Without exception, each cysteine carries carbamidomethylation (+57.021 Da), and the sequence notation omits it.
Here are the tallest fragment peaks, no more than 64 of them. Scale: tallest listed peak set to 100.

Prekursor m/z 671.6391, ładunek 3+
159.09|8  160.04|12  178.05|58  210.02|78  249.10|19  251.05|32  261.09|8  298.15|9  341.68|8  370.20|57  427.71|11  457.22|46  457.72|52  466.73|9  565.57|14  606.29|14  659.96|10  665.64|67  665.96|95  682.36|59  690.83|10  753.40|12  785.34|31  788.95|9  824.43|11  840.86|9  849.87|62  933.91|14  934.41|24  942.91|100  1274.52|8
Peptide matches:
1. KWEDQDIEDDHRNQGK: very likely, 90%
PTMs: none | Chemical formula: C83H125N27O32 | Mass error: -1.5 ppm | Backbone bonds with an ion: 6 of 15 | Protein's organism: Homo sapiens
Labelled peaks: 159.09 = imm(W), 298.15 = b2-NH3, 370.20 = y6²⁺, 427.71 = y7²⁺, 606.29 = y10²⁺, 665.64 = precursor-H2O³⁺, 665.96 = precursor-NH3³⁺, 785.34 = y13²⁺, 840.86 = y14-H2O²⁺, 849.87 = y14²⁺, 942.91 = y15²⁺, 1274.52 = b10

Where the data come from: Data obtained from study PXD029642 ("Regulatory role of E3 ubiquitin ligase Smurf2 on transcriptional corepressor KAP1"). organism=Homo sapiens. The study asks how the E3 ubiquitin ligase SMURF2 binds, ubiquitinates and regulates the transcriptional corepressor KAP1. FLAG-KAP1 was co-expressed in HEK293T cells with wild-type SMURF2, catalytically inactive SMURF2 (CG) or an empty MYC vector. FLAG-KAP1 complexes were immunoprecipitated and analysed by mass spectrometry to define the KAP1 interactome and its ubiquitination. HEK293T cells co-transfected (PEI); NP-40 lysis; anti-FLAG (or anti-MYC) immunoprecipitation; urea elution; LC-MS/MS on Q Exactive; Proteome Discoverer searches including GlyGly (ubiquitin remnant) and phospho modifications. Recorded for this sample: strain: HEK293T; material: cells; genotype: FLAG-KAP1 overexpression. The peptides come from proteins digested with trypsin. Run on Q Exactive, fragmented with HCD.